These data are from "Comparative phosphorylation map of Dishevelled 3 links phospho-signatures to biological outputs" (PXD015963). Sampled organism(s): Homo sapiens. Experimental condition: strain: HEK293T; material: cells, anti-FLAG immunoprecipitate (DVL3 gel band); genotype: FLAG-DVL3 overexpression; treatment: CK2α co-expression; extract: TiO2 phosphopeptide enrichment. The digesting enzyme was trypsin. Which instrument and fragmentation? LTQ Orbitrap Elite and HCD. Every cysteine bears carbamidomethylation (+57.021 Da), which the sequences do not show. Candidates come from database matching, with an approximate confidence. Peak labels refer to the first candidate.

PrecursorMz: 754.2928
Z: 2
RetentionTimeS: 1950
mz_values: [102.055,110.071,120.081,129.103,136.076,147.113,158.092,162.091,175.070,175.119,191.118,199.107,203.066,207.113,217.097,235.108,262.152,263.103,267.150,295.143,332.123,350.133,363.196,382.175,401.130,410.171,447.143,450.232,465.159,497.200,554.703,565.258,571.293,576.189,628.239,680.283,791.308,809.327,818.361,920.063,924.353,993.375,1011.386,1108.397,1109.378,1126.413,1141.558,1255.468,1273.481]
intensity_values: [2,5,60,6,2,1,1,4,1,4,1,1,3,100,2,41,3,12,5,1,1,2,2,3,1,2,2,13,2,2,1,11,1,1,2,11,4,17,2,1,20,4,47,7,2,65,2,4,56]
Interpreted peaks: {"175.12": "y1", "262.15": "y2", "363.20": "y3", "450.23": "y4", "565.26": "y5", "680.28": "y6", "809.33": "y7", "924.35": "y8", "1011.39": "y9", "1126.41": "y10", "1273.48": "y11", "235.11": "b2", "382.18": "b3", "497.20": "b4", "158.09": "y1-NH3", "993.38": "y9-H2O", "1108.40": "y10-H2O", "1109.38": "y10-NH3", "554.70": "y10-H2O(2+)", "1255.47": "y11-H2O", "628.24": "y11-H2O(2+)", "217.10": "b2-H2O", "207.11": "a2", "175.07": "int(DS-CO)", "203.07": "int(DS)", "263.10": "int(FD)", "267.15": "int(FF-CO)", "295.14": "int(FF)", "332.12": "int(FDS-H2O)", "350.13": "int(FDS)", "410.17": "int(FFD)", "465.16": "int(FDSD)", "102.06": "imm(E)", "120.08": "imm(F)"}
Peptide call: SFFDSDEDDSTSR
Chance of being right: 99%
Modified residues: none; Molecular formula: C61H86N16O29; Monoisotopic mass: 1506.5747 Da; Matched intensity: 93%; Bond coverage: 11 of 12; Taxon: Homo sapiens; Specificity: one end was not made by the enzyme